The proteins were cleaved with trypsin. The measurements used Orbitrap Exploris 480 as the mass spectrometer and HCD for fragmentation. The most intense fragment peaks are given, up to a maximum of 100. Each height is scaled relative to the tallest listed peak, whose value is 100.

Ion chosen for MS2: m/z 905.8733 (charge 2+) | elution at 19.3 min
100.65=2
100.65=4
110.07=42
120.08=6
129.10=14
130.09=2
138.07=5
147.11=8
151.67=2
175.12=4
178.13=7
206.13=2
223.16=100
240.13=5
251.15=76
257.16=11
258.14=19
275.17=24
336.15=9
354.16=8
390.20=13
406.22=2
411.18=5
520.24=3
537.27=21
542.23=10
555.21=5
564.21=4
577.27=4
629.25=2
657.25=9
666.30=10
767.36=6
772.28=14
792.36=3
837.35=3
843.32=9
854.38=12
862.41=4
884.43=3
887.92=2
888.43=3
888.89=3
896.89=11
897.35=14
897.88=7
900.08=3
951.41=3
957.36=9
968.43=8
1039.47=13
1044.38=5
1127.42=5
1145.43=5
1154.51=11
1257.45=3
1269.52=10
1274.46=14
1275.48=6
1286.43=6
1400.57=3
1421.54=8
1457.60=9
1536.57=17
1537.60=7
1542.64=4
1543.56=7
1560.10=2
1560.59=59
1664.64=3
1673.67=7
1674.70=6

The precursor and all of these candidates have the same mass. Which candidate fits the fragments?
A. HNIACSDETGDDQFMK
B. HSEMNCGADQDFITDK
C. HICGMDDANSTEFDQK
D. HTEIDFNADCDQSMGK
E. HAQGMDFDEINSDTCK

C.

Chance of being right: 0.99
Fragment assignments: Imm-H 110.07 | Imm-F 120.08 | y1-H2O 129.10 | y1-NH3 130.09 | y1 147.11 | a2 223.16 | b2 251.15 | y2-H2O 257.16 | y2-NH3 258.14 | y2 275.17 | b3-H2O 336.15 | b3 354.16 | y3 390.20 | b4 411.18 | y9^2+ 520.24 | y4 537.27 | b5 542.23 | b11-H2O^2+ 564.21 | b6 657.25 | y5 666.30 | y6 767.36 | b7 772.28 | y15^2+ 837.35 | b8 843.32 | y7 854.38 | prec-NH3^2+ 897.35 | y8-NH3 951.41 | b9 957.36 | y8 968.43 | y9 1039.47 | b10 1044.38 | b11-H2O 1127.42 | b11 1145.43 | y10 1154.51 | b12-NH3 1257.45 | y11 1269.52 | b12 1274.46 | y12 1400.57 | b13 1421.54 | y13 1457.60 | b14 1536.57 | y14-NH3 1543.56 | y14 1560.59 | b15 1664.64 | y15 1673.67